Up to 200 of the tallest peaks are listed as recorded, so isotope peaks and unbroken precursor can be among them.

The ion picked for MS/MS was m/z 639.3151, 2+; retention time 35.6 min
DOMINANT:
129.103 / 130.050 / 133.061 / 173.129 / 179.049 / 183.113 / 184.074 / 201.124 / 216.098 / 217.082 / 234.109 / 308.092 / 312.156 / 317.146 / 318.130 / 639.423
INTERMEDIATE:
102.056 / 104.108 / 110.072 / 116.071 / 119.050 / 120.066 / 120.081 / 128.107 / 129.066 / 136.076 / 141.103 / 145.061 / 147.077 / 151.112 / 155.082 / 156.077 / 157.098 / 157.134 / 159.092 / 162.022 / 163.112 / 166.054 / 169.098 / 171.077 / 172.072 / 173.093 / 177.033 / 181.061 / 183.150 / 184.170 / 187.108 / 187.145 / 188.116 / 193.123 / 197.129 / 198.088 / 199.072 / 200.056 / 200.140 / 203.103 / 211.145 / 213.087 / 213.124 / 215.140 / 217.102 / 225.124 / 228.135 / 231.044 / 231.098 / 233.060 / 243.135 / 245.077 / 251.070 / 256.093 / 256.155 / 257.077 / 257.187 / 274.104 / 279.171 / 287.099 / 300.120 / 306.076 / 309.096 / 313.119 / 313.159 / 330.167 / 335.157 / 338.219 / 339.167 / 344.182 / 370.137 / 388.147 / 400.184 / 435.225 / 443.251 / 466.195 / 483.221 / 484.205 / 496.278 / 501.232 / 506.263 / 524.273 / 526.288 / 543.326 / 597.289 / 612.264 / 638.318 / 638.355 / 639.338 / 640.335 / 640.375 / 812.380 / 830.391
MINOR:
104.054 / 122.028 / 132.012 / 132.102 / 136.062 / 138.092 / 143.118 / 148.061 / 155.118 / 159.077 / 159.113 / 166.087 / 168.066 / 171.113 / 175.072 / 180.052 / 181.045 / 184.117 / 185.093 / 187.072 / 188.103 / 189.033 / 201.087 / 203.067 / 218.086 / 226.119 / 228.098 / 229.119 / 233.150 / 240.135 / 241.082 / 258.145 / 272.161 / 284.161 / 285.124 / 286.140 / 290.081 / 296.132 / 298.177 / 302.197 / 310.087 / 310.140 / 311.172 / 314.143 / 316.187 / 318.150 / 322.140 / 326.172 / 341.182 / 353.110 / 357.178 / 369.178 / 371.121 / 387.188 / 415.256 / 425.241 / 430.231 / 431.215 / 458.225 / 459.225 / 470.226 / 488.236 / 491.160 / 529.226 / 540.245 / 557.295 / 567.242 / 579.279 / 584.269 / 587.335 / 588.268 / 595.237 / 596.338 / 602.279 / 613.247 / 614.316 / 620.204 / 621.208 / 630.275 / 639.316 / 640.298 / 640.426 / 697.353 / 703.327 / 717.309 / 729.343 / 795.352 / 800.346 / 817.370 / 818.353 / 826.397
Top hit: VTELNGDTITNT - near certain
Mods: none
Formula: C52H88N14O23
Monoisotopic mass: 1276.6147 Da
Precursor error: +0.8 ppm
Intensity explained: 36%
Protein match: Fatty acid-binding protein, liver (Fabp1, P12710)
Position in protein: 101-112
Protein's organism: Mus musculus
Observed mass: 1276.616 Da
Fragment ions: 216.098 = y2-18; 217.082 = y2-17; 312.156 = b3-18; 183.113 = b2-18; 317.146 = y3-18; 201.124 = b2; 173.129 = a2; 318.130 = y3-17; 234.109 = y2; 330.167 = b3; 120.066 = y1; 335.157 = y3; 274.104 = GDT internal; 102.056 = y1-18; 344.182 = TEL internal; 256.093 = GDT-18 internal; 812.380 = b8-18; 388.147 = NGDT internal; 443.251 = b4; 830.391 = b8; 339.167 = ELN-18 internal; 400.184 = LNGD internal; 287.099 = NGD internal; 217.102 = y2-18 13C; 597.289 = b6-17; 313.159 = b3-18 13C; 431.215 = y4-17; 430.231 = y4-18; 557.295 = b5; 703.327 = y7-18; 639.316 = parent^2; 614.316 = b6; 818.353 = y8-17; 415.256 = a4; 316.187 = TIT internal; 298.177 = TIT-18 internal; 817.370 = y8-18; 184.117 = b2-18 13C; 729.343 = b7; 218.086 = y2-17 13C; 458.225 = TELN internal; 357.178 = ELN internal; 387.188 = GDTI internal; 326.172 = TEL-18 internal; 425.241 = b4-18; 318.150 = y3-18 13C

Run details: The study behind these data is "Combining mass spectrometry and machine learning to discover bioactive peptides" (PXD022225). The biological source of the sample is Mus musculus. Sample conditions: material: liver; strain: C57BL/KS; genotype: Lepr db/+; health: lean control; time: age 15 weeks. Enzyme: none (no digestion step). Fragmentation by HCD.